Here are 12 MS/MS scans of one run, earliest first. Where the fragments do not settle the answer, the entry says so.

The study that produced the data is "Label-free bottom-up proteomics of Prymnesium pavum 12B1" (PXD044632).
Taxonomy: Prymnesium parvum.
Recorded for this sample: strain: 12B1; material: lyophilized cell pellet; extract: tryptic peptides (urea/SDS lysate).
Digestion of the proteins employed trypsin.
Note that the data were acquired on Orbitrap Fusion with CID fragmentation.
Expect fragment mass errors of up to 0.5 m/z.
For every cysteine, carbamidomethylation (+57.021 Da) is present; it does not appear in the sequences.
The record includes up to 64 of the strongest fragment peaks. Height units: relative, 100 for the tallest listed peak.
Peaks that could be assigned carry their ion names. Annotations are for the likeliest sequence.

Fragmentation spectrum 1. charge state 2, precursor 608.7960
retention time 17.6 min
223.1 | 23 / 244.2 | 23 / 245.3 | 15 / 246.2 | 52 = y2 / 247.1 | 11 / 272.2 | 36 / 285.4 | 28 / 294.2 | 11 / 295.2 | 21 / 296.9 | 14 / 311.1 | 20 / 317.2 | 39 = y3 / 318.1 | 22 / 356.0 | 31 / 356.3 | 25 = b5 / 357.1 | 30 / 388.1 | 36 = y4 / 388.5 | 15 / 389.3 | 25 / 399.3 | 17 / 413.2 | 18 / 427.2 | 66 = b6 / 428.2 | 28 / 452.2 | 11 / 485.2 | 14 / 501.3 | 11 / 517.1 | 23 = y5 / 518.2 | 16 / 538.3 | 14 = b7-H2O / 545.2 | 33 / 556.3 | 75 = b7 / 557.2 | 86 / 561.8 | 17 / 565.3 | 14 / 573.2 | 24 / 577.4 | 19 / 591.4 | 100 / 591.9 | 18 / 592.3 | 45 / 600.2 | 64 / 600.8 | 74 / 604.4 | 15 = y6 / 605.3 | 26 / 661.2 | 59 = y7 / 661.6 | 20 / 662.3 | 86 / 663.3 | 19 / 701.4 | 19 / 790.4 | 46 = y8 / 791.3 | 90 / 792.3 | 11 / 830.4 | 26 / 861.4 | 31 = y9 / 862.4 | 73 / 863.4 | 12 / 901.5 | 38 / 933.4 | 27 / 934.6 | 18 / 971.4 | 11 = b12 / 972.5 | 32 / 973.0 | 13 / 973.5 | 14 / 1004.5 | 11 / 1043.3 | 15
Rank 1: AAAAAAEGSEAAAR (prob. 0.99)
Calculated monoisotopic mass: 1215.5844 Da | Explained intensity: 25% | Bonds covered: 8 of 13 | Protein's organism: Prymnesium parvum

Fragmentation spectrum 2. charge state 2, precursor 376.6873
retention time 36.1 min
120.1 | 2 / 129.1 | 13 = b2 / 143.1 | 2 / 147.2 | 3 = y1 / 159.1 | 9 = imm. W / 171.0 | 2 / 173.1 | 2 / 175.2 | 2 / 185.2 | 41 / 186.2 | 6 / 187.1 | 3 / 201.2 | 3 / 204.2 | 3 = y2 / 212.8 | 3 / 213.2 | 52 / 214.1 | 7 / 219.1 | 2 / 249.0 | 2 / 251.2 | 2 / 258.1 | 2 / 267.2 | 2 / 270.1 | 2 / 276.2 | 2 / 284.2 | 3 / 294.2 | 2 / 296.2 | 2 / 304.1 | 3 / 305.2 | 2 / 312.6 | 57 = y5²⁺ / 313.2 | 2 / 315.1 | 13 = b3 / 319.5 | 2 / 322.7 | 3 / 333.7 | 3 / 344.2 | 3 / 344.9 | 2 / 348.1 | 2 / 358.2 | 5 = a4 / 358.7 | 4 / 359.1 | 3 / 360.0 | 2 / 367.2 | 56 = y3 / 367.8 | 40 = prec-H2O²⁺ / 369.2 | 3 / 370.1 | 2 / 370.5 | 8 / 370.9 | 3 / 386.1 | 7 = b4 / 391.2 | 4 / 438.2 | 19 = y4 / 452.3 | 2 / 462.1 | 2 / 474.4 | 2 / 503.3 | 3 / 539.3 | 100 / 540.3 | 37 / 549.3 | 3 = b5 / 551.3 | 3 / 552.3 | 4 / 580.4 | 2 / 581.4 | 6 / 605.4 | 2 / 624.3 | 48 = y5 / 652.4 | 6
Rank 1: GAWAYGK (prob. 0.99)
Calculated monoisotopic mass: 751.3653 Da | Explained intensity: 43% | Bonds covered: 5 of 6 | Protein's organism: Prymnesium parvum

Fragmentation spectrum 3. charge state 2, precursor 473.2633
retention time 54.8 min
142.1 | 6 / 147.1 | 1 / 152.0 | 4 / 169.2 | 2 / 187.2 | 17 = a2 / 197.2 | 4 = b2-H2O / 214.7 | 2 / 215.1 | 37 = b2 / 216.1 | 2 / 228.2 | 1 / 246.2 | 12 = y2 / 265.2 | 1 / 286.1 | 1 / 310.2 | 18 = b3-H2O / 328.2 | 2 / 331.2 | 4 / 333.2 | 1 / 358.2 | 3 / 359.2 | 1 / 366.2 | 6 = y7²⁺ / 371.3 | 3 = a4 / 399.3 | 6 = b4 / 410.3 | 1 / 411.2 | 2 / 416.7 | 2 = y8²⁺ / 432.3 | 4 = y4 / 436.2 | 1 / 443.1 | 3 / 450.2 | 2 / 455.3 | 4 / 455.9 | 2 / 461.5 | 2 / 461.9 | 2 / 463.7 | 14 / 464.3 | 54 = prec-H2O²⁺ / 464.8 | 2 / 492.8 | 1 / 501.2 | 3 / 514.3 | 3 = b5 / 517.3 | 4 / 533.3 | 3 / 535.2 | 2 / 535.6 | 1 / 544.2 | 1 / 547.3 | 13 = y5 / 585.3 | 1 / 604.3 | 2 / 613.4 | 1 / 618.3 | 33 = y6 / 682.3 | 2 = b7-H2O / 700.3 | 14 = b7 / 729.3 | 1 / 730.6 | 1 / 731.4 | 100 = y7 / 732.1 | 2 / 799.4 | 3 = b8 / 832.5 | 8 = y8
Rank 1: LTLADADVK (prob. 0.99)
Calculated monoisotopic mass: 944.5179 Da | Explained intensity: 79% | Bonds covered: 7 of 8 | Protein's organism: Prymnesium parvum

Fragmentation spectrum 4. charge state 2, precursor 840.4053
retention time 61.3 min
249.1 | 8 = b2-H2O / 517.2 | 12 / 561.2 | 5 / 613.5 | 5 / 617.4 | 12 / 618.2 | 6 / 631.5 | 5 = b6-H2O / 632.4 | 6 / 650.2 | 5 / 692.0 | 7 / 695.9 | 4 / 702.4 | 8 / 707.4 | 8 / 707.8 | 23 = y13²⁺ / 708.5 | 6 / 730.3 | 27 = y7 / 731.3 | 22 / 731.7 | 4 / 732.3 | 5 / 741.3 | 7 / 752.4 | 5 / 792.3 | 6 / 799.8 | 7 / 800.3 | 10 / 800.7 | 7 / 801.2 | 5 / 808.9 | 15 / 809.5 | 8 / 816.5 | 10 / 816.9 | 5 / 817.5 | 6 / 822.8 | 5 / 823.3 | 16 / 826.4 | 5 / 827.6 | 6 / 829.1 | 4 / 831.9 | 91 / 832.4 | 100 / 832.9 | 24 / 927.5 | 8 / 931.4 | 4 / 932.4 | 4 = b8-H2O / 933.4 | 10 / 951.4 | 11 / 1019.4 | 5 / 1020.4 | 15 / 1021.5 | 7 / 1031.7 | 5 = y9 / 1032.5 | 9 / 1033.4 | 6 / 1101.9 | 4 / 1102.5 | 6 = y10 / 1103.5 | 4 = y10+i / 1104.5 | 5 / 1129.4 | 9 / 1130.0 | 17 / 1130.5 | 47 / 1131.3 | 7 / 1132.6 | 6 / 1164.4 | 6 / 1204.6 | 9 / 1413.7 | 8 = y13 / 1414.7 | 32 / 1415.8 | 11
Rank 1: EHPLTAWDPQATTGR (prob. 0.90)
Calculated monoisotopic mass: 1678.8063 Da | Explained intensity: 12% | Bonds covered: 4 of 14 | Protein's organism: Prymnesium parvum

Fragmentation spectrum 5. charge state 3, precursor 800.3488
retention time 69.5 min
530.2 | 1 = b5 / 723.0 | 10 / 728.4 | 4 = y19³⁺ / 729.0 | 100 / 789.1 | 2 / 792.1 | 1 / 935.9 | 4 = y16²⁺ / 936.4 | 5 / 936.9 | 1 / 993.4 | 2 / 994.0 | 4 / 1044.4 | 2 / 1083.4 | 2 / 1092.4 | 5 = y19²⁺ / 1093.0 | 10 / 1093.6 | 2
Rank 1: TDPTDGGQQWCVADYEATKEK (prob. 0.60); alternatively something unlisted (prob. 0.40)

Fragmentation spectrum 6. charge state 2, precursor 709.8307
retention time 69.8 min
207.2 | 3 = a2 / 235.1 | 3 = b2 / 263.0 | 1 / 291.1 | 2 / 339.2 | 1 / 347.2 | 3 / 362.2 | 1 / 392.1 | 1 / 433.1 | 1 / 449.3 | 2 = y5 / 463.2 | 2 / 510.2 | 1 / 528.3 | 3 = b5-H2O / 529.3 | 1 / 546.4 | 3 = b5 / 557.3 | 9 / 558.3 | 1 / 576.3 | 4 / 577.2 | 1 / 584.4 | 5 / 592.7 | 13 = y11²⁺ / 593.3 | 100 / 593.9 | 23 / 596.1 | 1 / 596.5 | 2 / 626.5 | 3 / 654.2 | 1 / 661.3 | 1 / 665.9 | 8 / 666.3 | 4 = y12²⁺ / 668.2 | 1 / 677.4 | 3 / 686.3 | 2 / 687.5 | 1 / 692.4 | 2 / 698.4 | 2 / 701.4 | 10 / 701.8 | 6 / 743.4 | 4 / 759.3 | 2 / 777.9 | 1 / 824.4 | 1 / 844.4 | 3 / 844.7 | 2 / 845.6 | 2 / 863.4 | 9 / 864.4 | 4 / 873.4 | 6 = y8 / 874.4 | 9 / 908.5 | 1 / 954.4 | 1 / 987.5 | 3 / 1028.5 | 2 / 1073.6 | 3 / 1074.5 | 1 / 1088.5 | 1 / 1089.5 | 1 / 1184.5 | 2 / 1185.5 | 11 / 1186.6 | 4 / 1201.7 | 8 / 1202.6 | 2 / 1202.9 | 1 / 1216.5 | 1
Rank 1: SFPTINYM[Oxidation]SASGK (prob. 0.90)
Calculated monoisotopic mass: 1417.6548 Da | Explained intensity: 11% | Bonds covered: 4 of 12 | Protein's organism: Prymnesium parvum

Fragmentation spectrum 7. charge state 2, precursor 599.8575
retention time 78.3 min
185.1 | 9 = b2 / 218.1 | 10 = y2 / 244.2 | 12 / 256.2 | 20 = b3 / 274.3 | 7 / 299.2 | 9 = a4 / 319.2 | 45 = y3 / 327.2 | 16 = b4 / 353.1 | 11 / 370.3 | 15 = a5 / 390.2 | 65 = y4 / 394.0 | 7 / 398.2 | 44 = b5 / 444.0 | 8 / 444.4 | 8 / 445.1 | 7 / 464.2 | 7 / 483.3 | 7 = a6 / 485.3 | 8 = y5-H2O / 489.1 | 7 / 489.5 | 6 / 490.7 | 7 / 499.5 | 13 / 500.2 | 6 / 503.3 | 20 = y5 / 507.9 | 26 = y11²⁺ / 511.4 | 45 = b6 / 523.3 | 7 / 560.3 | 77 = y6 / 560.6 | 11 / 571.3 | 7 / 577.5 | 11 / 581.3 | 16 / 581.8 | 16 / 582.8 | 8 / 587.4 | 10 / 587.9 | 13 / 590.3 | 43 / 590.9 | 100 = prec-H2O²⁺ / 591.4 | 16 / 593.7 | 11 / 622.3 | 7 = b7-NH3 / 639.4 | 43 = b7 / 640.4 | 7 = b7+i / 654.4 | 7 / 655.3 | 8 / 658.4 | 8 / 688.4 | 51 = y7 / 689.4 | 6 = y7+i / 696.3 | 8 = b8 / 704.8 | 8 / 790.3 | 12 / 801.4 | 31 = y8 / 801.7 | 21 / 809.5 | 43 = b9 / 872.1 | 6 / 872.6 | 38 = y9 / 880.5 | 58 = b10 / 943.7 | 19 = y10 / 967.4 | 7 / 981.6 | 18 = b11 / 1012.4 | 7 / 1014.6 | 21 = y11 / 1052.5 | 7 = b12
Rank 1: ALAAALQGIATAK (prob. 0.99)
Calculated monoisotopic mass: 1197.7081 Da | Explained intensity: 71% | Bonds covered: 11 of 12 | Protein's organism: Prymnesium parvum

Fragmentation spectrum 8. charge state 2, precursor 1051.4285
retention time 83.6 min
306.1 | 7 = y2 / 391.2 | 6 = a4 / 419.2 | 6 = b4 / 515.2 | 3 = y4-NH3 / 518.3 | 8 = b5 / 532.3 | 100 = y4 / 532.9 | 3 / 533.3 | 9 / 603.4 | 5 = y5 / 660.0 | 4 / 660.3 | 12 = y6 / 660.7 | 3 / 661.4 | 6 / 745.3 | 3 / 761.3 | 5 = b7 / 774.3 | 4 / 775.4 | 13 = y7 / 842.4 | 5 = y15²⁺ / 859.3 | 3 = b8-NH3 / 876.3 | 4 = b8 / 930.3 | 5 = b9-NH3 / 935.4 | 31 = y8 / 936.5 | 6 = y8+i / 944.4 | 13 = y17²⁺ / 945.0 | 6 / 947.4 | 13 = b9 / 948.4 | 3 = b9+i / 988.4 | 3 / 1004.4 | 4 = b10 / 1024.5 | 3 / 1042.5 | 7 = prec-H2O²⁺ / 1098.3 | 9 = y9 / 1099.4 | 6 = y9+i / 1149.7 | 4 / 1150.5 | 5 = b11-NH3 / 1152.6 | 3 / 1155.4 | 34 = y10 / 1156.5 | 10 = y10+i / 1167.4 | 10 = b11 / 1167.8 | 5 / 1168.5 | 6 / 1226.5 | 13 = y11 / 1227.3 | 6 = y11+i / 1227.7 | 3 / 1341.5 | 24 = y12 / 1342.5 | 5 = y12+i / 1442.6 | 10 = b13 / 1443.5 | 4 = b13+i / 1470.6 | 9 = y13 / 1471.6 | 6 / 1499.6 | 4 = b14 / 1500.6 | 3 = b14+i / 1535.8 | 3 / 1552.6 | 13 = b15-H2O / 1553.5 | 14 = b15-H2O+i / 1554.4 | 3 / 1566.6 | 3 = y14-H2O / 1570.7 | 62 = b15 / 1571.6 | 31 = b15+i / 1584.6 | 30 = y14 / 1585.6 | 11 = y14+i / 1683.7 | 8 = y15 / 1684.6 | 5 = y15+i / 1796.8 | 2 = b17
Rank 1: DVGFVNEDAGYCDGAPEMR (prob. 0.99)
Calculated monoisotopic mass: 2100.8517 Da | Explained intensity: 89% | Bonds covered: 14 of 18 | Protein's organism: Prymnesium parvum

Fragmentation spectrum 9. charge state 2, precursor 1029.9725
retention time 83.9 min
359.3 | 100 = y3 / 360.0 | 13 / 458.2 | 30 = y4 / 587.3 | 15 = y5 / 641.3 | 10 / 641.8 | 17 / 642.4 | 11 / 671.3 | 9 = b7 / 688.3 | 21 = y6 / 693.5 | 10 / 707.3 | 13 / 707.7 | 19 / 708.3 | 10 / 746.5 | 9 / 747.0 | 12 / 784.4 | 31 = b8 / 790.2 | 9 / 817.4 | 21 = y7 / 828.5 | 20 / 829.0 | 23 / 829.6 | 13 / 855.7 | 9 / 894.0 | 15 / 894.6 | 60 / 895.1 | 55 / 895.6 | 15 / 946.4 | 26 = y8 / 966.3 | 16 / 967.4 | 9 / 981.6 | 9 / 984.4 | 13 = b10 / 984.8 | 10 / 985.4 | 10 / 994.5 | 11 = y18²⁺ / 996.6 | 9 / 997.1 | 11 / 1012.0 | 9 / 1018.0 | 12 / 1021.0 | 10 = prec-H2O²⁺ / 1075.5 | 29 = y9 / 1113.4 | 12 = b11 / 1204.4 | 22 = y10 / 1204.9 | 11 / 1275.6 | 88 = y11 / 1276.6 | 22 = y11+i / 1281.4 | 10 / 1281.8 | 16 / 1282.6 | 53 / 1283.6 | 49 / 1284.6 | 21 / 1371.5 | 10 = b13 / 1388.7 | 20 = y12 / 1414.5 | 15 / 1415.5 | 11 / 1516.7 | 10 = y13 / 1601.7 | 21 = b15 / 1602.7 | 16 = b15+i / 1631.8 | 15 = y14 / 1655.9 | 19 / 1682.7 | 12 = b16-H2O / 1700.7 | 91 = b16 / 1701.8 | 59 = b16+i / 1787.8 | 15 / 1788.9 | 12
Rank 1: AGEGLDQIAEEEETEVPSR (prob. 0.99)
Calculated monoisotopic mass: 2057.9389 Da | Explained intensity: 52% | Bonds covered: 13 of 18 | Protein's organism: Prymnesium parvum

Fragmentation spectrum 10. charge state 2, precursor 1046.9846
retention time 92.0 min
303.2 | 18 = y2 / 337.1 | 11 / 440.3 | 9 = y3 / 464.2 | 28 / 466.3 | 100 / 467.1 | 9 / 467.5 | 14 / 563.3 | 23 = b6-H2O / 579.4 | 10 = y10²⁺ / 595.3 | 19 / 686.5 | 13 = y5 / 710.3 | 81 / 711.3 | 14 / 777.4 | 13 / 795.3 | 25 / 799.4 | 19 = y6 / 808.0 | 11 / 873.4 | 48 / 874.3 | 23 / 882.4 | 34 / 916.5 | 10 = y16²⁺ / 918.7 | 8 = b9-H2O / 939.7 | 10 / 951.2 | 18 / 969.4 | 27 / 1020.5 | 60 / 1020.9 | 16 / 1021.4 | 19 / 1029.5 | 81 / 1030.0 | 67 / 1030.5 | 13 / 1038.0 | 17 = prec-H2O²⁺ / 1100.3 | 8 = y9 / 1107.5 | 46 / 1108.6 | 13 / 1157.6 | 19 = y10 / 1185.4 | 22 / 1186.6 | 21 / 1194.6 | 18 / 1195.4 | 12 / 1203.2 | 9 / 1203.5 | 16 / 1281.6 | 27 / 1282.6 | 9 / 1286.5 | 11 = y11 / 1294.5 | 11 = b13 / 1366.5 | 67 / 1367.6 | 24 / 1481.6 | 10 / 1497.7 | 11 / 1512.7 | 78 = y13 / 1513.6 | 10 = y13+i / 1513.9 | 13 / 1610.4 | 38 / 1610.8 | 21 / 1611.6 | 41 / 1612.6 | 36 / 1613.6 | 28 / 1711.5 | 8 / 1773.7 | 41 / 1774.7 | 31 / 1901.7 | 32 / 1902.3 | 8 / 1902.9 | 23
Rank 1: GFGFATPEEGGEDIFVHQR (prob. 0.99)
Calculated monoisotopic mass: 2091.9650 Da | Explained intensity: 16% | Bonds covered: 9 of 18 | Protein's organism: Prymnesium parvum

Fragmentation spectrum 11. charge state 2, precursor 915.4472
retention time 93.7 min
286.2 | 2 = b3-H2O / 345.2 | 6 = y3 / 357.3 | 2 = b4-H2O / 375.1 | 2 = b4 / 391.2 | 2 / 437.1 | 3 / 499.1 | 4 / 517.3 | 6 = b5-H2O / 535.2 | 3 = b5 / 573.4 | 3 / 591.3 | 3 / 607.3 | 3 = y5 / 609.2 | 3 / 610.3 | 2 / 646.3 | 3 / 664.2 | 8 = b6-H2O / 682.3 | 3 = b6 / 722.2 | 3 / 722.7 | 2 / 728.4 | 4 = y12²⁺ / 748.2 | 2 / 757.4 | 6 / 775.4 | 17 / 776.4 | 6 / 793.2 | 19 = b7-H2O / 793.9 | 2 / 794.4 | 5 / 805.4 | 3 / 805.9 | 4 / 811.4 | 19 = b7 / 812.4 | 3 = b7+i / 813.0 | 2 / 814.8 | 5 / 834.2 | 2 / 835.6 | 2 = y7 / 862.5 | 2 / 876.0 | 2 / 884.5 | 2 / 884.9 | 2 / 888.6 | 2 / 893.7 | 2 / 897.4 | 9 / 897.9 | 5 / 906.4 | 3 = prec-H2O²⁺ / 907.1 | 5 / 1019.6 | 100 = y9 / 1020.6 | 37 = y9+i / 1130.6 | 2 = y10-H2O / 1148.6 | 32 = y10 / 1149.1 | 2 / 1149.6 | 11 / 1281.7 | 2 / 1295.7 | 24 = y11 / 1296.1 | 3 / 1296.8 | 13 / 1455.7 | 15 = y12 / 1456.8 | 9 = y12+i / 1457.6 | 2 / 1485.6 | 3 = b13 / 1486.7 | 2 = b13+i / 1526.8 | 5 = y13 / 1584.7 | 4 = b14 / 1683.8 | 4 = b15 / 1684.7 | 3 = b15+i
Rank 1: TTTACFEPSLDYVVVK (prob. 0.99)
Calculated monoisotopic mass: 1828.8917 Da | Explained intensity: 69% | Bonds covered: 10 of 15 | Protein's organism: Prymnesium parvum

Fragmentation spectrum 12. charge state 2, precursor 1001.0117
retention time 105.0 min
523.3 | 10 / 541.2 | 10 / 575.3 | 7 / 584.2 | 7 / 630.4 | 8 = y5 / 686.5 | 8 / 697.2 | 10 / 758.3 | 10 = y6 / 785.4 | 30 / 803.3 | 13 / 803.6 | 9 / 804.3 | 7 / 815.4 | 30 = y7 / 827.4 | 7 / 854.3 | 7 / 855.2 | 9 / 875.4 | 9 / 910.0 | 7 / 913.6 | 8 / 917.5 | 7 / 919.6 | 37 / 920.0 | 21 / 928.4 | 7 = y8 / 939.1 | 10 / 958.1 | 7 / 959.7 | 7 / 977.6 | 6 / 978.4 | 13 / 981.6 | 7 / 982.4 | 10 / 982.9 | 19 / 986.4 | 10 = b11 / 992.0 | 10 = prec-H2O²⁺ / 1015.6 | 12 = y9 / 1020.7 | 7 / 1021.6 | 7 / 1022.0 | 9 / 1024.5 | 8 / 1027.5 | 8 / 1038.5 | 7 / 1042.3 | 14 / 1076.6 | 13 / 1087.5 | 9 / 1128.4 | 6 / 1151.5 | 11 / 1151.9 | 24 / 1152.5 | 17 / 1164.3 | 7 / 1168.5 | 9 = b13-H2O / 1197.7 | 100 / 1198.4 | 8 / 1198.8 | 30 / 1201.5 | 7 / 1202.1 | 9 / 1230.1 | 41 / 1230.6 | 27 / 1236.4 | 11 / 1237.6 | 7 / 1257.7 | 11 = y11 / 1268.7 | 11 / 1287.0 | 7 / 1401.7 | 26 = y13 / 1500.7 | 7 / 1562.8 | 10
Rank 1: EGGVSAVGSELSIGQEVQVR (prob. 0.90)
Calculated monoisotopic mass: 2000.0174 Da | Explained intensity: 15% | Bonds covered: 7 of 19 | Protein's organism: Prymnesium parvum